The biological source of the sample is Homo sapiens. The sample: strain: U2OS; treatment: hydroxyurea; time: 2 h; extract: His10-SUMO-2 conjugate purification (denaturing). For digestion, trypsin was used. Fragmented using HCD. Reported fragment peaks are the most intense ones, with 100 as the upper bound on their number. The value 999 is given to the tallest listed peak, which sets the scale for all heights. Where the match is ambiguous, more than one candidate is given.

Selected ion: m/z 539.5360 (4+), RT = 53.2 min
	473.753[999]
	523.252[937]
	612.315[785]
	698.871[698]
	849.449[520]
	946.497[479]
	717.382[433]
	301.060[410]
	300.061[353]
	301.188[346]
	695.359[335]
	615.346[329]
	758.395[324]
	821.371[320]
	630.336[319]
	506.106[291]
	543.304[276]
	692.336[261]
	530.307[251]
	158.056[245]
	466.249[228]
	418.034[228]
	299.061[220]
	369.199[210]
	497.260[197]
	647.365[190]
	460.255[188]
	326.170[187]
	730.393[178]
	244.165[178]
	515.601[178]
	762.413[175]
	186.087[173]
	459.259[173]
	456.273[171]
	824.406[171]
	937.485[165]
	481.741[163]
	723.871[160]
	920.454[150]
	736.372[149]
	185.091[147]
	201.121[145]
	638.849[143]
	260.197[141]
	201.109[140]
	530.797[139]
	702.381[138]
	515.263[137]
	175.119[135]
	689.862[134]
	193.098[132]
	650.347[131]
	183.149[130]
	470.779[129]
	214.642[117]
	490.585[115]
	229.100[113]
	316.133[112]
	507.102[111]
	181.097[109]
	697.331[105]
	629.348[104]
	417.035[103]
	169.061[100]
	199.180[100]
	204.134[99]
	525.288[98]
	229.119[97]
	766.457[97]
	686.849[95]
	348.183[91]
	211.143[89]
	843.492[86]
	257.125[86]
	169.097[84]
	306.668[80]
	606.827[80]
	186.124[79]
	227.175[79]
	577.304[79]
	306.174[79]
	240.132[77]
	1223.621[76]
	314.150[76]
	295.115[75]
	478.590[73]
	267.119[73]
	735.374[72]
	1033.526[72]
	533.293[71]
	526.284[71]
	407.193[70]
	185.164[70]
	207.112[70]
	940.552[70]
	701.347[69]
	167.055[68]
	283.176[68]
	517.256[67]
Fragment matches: 175.119 (y1 +R), 369.199 (y3 +GH), 497.260 (y4 +Q), 695.359 (y6 +PT), 348.183 (y6²⁺), 824.406 (y7 +E), 937.485 (y8 +L), 533.293 (y9²⁺ +K), 606.827 (y10²⁺ +F), 650.347 (y11²⁺ +S), 698.871 (y12²⁺ +P), 466.249 (y12³⁺), 456.273 (b3 +RWL), 543.304 (b4 +S), 630.336 (b5 +S), 758.395 (b6 +Q), 730.393 (b12²⁺), 920.454 (y8-NH3), 689.862 (y12-H2O²⁺), 525.288 (b4-H2O), 306.668 (b5-H2O²⁺), 460.255 (internal-PSFK), 702.381 (internal-PSFKLE)
Candidate peptides:
* RWLSSQPSFKLEPTQGHR selected as M+1 | fairly high, 90%
Modified residues: none
Monoisotopic mass: 2153.1130 Da
Backbone bonds with an ion: 13 of 17
Protein's organism: Homo sapiens
Neutral mass: 2154.115 Da (M+1 peak)
Residues whose order the peaks leave open: R1-L3, P13-T14, G16-H17